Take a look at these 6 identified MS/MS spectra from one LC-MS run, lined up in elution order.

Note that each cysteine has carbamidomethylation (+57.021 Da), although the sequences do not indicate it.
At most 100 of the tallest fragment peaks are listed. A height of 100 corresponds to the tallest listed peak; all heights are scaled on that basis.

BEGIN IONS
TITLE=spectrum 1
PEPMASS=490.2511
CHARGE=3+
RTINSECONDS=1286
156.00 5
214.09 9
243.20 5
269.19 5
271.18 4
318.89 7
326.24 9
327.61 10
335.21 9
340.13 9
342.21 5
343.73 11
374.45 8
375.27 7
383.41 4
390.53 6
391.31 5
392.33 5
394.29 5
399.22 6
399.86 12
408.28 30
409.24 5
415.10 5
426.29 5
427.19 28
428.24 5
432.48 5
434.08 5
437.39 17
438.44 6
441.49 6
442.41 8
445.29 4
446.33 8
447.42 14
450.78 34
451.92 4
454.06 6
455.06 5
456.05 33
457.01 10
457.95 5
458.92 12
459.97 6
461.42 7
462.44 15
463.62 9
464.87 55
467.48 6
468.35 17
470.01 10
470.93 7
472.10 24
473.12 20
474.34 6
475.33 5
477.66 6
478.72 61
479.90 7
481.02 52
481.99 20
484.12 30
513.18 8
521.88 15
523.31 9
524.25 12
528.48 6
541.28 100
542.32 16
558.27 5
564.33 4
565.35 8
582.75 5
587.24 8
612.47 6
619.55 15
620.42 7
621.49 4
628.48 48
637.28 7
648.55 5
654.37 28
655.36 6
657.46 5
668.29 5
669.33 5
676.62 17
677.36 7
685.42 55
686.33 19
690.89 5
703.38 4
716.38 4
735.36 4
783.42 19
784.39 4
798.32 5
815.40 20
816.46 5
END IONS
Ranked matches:
1. VNKDTQELNSALH 99%
Formula: C61H101N19O23; Error: -0.2 ppm; Explained intensity: 45%; Neutral mass: 1467.731 Da; Stretches of unproven order: D4-T5
Annotation: {"156.00": "y1", "214.09": "b2", "269.19": "y2", "327.61": "y6(2+)", "340.13": "y3", "342.21": "b3", "343.73": "b6(2+)", "408.28": "b7(2+)", "427.19": "y4", "428.24": "y4+i", "447.42": "y8-H2O(2+)", "456.05": "y8(2+) or b8-H2O(2+)", "464.87": "b8(2+)", "521.88": "b9(2+)", "523.31": "y5-H2O", "524.25": "y5-NH3", "541.28": "y5", "542.32": "y5+i", "558.27": "b5", "565.35": "b10(2+)", "628.48": "y11(2+)", "654.37": "y6", "655.36": "y6+i", "685.42": "y12(2+)", "783.42": "y7", "784.39": "y7+i", "815.40": "b7", "816.46": "b7+i"}

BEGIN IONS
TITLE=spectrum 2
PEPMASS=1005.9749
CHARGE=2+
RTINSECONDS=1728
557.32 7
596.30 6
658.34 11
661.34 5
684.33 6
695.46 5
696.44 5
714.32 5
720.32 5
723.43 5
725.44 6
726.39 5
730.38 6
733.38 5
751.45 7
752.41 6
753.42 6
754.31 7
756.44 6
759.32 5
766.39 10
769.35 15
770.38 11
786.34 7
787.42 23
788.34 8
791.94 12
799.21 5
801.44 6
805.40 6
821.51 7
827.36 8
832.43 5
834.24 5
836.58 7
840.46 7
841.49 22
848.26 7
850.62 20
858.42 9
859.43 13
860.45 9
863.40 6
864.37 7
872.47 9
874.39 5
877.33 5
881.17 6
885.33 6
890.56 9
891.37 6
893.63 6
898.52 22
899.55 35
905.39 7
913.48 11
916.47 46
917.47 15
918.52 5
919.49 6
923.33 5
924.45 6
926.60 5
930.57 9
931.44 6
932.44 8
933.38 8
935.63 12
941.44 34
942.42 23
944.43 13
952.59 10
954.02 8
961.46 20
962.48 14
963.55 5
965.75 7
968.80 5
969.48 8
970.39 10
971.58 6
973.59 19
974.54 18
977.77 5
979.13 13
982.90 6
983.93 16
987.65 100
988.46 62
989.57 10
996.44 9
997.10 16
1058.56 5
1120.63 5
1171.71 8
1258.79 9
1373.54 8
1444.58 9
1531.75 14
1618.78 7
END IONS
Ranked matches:
1. GEIANQLEKSTSDASSVSTS 99%
Formula: C80H135N23O37; Error: -1.8 ppm; Explained intensity: 15%; Neutral mass: 2009.935 Da; Stretches of unproven order: G1-S10, V17-S20
Annotation: {"596.30": "b6-NH3", "753.42": "y8", "766.39": "b15(2+)", "827.36": "a8", "840.46": "y9", "923.33": "y10-H2O", "941.44": "y10", "942.42": "y10+i", "997.10": "precursor-H2O(2+)", "1171.71": "b11", "1258.79": "b12", "1373.54": "b13", "1444.58": "b14", "1531.75": "b15", "1618.78": "b16"}

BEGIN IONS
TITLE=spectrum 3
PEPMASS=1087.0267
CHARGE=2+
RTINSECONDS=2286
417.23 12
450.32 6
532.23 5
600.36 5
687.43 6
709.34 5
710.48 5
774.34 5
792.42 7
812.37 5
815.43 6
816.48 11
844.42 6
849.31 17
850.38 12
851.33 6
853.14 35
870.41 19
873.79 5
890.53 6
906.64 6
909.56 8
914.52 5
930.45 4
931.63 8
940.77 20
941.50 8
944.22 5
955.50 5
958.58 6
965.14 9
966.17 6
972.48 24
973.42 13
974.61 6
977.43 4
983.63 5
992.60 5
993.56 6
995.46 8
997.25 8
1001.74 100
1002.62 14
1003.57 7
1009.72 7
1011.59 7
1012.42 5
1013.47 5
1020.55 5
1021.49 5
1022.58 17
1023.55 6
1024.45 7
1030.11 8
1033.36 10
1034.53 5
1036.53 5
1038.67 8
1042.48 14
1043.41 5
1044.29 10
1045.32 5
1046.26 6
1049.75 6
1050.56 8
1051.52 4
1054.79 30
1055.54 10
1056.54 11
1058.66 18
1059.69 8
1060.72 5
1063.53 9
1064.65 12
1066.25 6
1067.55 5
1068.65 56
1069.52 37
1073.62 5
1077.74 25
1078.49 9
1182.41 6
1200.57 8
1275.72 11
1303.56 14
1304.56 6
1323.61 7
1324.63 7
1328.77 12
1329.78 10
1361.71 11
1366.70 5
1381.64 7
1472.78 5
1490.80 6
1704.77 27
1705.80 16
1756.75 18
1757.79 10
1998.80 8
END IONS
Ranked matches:
1. YEYAREGYSALPQLDIER 90%
Formula: C97H145N25O32; Error: -4.6 ppm; Explained intensity: 11%; Neutral mass: 2172.039 Da; Stretches of unproven order: Y1-R5, G7-A10, P12-L14, I16-E17
Annotation: {"417.23": "y3", "532.23": "y4", "812.37": "b6", "870.41": "y7", "983.63": "y8", "1036.53": "y9-H2O", "1303.56": "b11", "1361.71": "y12", "1472.78": "y13-H2O", "1490.80": "y13", "1756.75": "b15", "1757.79": "b15+i", "1998.80": "b17"}

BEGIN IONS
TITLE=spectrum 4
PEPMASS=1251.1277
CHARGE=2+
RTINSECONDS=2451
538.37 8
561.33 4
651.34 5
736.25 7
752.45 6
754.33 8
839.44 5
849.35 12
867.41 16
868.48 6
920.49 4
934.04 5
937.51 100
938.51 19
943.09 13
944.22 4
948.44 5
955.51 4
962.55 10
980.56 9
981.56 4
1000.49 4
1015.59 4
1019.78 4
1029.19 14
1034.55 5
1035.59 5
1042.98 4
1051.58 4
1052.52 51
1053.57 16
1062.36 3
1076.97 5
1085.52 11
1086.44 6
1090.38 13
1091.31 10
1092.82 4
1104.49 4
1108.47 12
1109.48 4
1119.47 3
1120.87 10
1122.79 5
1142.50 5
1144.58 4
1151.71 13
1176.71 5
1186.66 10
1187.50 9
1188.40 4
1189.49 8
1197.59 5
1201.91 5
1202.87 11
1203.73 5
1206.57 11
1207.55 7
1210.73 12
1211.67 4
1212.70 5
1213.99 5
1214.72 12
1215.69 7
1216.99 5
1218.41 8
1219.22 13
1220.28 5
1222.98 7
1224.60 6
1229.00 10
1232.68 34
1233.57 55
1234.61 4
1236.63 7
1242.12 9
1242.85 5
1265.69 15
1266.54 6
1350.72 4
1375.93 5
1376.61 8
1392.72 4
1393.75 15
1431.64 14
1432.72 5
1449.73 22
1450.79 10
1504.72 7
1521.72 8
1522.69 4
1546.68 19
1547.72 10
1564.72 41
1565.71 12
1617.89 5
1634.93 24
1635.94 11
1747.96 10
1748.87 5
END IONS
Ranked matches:
1. EMAIGDHILQQNVN[Deamidated]GQTISLYR 99%
Formula: C107H173N31O36S; Error: +1.1 ppm; Explained intensity: 61%; Neutral mass: 2500.241 Da; Stretches of unproven order: M2-A3, G15-Q16, S19-R22
Annotation: {"538.37": "y4", "651.34": "y5", "736.25": "b7-H2O", "752.45": "y6", "754.33": "b7", "839.44": "a8", "849.35": "b8-H2O", "867.41": "b8", "868.48": "b8+i", "920.49": "y8-NH3", "937.51": "y8", "938.51": "y8+i", "943.09": "y16(2+)", "962.55": "b9-H2O", "980.56": "b9", "981.56": "b9+i", "1000.49": "y17(2+)", "1029.19": "y18(2+)", "1034.55": "y9-H2O", "1035.59": "y9-NH3", "1052.52": "y9", "1053.57": "y9+i", "1085.52": "y19(2+)", "1108.47": "b10", "1109.48": "b10+i", "1151.71": "y10", "1186.66": "y21(2+)", "1236.63": "b11", "1242.12": "precursor-H2O(2+)", "1265.69": "y11", "1266.54": "y11+i", "1350.72": "b12", "1376.61": "y12-NH3", "1393.75": "y12", "1431.64": "b13-H2O", "1449.73": "b13", "1450.79": "b13+i", "1504.72": "y13-NH3", "1521.72": "y13", "1522.69": "y13+i", "1546.68": "b14-H2O", "1564.72": "b14", "1565.71": "b14+i", "1617.89": "y14-NH3", "1634.93": "y14", "1635.94": "y14+i", "1747.96": "y15", "1748.87": "y15+i"}

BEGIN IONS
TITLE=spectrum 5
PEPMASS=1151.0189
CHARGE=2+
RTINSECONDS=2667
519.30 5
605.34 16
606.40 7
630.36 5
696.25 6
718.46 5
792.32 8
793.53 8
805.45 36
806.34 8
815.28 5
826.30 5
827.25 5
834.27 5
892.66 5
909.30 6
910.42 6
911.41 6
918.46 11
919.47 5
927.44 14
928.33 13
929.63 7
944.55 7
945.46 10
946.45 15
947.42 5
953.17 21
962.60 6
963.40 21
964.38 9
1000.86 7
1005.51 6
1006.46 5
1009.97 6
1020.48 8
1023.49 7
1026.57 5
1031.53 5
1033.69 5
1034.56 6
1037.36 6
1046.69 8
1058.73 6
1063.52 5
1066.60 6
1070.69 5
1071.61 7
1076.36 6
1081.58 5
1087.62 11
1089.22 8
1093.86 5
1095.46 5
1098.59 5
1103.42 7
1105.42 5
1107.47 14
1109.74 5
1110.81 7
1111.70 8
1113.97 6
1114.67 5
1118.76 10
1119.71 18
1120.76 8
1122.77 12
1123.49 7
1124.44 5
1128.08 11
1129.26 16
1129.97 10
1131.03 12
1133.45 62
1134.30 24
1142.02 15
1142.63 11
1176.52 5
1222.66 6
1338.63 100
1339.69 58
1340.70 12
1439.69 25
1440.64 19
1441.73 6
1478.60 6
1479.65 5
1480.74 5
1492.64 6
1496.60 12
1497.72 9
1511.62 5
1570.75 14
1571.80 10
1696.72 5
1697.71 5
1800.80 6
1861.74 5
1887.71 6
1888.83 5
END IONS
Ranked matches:
1. DNALSTEMTPCYISLSEDVR 99%
Formula: C95H153N25O37S2; Error: -3.0 ppm; Explained intensity: 43%; Neutral mass: 2300.023 Da; Stretches of unproven order: D1-L4, T6-E7, P10-C11, S16-R20
Annotation: {"605.34": "y5", "606.40": "y5+i", "718.46": "y6", "805.45": "y7", "806.34": "y7+i", "834.27": "a8", "918.46": "y8", "919.47": "y8+i", "944.55": "y16(2+)", "945.46": "b9-H2O", "946.45": "b9-NH3", "947.42": "b9-NH3+i", "963.40": "b9", "964.38": "b9+i", "1063.52": "y9-H2O", "1081.58": "y9", "1142.02": "precursor-H2O(2+)", "1338.63": "y11", "1339.69": "y11+i", "1439.69": "y12", "1440.64": "y12+i", "1478.60": "b13-H2O", "1496.60": "b13", "1497.72": "b13+i", "1570.75": "y13", "1571.80": "y13+i", "1696.72": "b15", "1697.71": "b15+i", "1800.80": "y15"}

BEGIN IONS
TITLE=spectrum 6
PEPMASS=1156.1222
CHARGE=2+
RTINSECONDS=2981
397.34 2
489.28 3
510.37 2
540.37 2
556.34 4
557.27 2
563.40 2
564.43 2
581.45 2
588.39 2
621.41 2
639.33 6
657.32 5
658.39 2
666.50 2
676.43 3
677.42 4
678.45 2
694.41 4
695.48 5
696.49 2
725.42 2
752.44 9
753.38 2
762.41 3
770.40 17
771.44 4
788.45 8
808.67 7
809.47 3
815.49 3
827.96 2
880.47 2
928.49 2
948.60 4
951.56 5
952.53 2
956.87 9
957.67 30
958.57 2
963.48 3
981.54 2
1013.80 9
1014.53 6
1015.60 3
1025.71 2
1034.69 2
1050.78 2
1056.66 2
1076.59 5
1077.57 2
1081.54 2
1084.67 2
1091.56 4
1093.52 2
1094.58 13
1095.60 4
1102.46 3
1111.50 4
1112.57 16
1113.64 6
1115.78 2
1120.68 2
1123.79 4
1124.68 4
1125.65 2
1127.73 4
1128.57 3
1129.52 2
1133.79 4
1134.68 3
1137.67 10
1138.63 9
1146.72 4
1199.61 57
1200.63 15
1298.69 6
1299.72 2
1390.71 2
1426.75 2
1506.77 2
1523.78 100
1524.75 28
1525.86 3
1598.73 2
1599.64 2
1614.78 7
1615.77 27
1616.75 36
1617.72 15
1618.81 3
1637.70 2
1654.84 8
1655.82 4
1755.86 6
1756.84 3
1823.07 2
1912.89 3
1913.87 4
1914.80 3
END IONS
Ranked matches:
1. LETLTMPQVVPSSLNLVENAR 98%
Formula: C100H171N27O33S; Error: +2.0 ppm; Explained intensity: 20%; Neutral mass: 2310.230 Da; Stretches of unproven order: L1-V9, S12-L14, N15-V17, E18-R21
Annotation: {"489.28": "y4", "815.49": "y7", "1013.80": "b9", "1094.58": "b10-H2O", "1102.46": "y10", "1112.57": "b10", "1113.64": "b10+i", "1199.61": "y11", "1200.63": "y11+i", "1298.69": "y12", "1299.72": "y12+i"}

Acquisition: Synthetic tryptic peptide pools, 1 h LC gradient, Orbitrap Fusion Lumos, DDA with HCD, ion trap CID, ETD fragmentation methods. Recorded for this sample: run type: standard; material: synthetic tryptic peptide pool. Frag. method: CID. Fragments were measured at unit resolution, so match them within 0.5 m/z. Sample: chemically synthesised peptides.